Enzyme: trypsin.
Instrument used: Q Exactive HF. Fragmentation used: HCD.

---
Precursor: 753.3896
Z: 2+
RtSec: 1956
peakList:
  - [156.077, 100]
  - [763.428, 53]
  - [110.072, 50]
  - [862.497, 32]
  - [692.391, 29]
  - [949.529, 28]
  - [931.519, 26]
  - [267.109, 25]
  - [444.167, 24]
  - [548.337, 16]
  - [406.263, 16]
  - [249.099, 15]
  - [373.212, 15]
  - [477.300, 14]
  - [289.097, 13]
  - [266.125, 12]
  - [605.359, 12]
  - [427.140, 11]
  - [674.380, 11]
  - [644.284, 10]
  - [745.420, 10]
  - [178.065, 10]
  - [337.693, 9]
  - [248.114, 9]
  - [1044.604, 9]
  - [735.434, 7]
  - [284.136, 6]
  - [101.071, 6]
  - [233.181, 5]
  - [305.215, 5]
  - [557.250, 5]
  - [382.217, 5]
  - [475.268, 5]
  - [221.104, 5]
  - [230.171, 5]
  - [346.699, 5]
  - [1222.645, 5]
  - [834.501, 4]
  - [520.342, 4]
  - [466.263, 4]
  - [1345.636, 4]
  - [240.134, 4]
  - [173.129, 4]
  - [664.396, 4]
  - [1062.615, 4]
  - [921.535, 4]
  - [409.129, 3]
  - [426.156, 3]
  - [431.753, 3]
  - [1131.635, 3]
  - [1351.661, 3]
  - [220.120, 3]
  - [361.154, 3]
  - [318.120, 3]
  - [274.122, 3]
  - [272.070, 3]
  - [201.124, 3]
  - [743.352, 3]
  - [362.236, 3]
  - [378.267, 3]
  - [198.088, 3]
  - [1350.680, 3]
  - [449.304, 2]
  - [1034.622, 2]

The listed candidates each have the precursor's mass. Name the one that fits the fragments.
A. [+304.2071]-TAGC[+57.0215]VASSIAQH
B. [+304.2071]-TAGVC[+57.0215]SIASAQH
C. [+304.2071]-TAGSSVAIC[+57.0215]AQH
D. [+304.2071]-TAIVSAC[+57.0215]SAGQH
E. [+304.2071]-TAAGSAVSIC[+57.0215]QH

Select E ([+304.2071]-TAAGSAVSIC[+57.0215]QH). The counts of b and y ions that match are 6 for A, 6 for B, 6 for C, 6 for D and 16 for E.

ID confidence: 99%
Peak identities: 156.077 = y1 | 763.428 = b6 | 110.072 = H immonium | 862.497 = b7 | 692.391 = b5 | 949.529 = b8 | 931.519 = b8-H2O | 267.109 = y2-NH3 | 444.167 = y3 | 548.337 = b3 | 406.263 = b1 | 477.300 = b2 | 289.097 = int. C[+57.0215]Q | 266.125 = y2-H2O | 605.359 = b4 | 427.140 = y3-NH3 | 674.380 = b5-H2O | 644.284 = y5 | 745.420 = b6-H2O | 1044.604 = b9-H2O | 735.434 = a6 | 284.136 = y2 | 101.071 = Q immonium | 305.215 = whole tag | 557.250 = y4 | 1222.645 = b10 | 834.501 = a7 | 520.342 = a3 | 173.129 = int. SI-CO | 664.396 = a5 | 1062.615 = b9 | 921.535 = a8 | 426.156 = y3-H2O | 361.154 = int. SIC[+57.0215] | 274.122 = int. IC[+57.0215] | 201.124 = int. SI | 743.352 = y6 | 378.267 = a1 | 449.304 = a2 | 1034.622 = a9